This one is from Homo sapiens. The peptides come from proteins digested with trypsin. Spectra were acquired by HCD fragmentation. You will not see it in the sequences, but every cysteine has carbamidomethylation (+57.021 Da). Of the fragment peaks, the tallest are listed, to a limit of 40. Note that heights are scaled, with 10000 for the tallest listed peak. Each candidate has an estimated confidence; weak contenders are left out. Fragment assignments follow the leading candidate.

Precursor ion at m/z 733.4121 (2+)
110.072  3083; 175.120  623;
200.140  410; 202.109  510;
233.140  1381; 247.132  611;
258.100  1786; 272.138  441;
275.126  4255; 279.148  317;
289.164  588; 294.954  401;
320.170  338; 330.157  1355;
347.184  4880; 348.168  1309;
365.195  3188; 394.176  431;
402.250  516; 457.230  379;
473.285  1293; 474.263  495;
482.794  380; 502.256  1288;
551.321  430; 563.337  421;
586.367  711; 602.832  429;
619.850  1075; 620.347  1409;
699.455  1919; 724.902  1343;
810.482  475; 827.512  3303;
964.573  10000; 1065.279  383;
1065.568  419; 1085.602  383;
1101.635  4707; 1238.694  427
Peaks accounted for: {"175.120": "y_1+", "289.164": "y_2+", "402.250": "y_3+", "473.285": "y_4+", "586.367": "y_5+", "699.455": "y_6+", "827.512": "y_7+", "964.573": "y_8+", "482.794": "y_8++", "1101.635": "y_9+", "551.321": "y_9++", "1238.694": "y_10+", "619.850": "y_10++", "365.195": "b_3+", "502.256": "b_4+", "272.138": "y_2-NH3+", "810.482": "y_7-NH3+", "347.184": "b_3-H2O+", "348.168": "b_3-NH3+", "200.140": "a_2+", "474.263": "a_4+", "724.902": "prec-NH3++", "247.132": "int. HH-CO", "275.126": "int. HH", "110.072": "H immonium", "620.347": "y_10++ isotope"}
Peptide call: NIHHHQILAINR
Conf.: 99%
Competing matches: nothing close
Theoretical neutral mass: 1464.8062 Da | Precursor mass error: +2.3 ppm | Intensity explained: 85% | Cleavages seen: 10 of 11 | Source protein: S1 RNA-binding domain-containing protein 1 (SRBD1, Q8N5C6) | Species: Homo sapiens | Residues whose order the peaks leave open: N1-I2